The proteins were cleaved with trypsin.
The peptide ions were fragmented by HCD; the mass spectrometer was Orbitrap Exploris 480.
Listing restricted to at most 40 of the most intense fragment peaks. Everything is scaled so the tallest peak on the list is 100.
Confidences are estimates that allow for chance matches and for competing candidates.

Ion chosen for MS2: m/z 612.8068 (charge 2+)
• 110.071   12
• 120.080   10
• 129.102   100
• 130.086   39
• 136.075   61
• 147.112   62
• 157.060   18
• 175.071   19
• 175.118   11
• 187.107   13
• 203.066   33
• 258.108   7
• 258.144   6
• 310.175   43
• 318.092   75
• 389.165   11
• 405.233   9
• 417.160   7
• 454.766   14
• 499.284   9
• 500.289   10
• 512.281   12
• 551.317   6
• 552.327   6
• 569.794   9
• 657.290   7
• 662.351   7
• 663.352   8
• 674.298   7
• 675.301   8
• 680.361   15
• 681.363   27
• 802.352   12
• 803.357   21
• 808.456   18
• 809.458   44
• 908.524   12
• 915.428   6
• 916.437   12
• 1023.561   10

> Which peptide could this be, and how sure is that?
SDDVKEQIYK, probability 0.99

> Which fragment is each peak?
129.102 (y1-H2O+), 130.086 (y1-NH3+), 136.075 (immonium Y), 147.112 (y1+), 175.071 (a2+), 203.066 (b2+), 258.108 (int EQ), 258.144 (int KE), 310.175 (y2+), 318.092 (b3+), 389.165 (a4+), 417.160 (b4+), 499.284 (int KEQI), 551.317 (y4+), 662.351 (y5-H2O+), 674.298 (b6+), 680.361 (y5+), 802.352 (b7+), 808.456 (y6+)

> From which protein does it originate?
Small ribosomal subunit protein uS15 (RPS13, P62277), residues 30 to 39.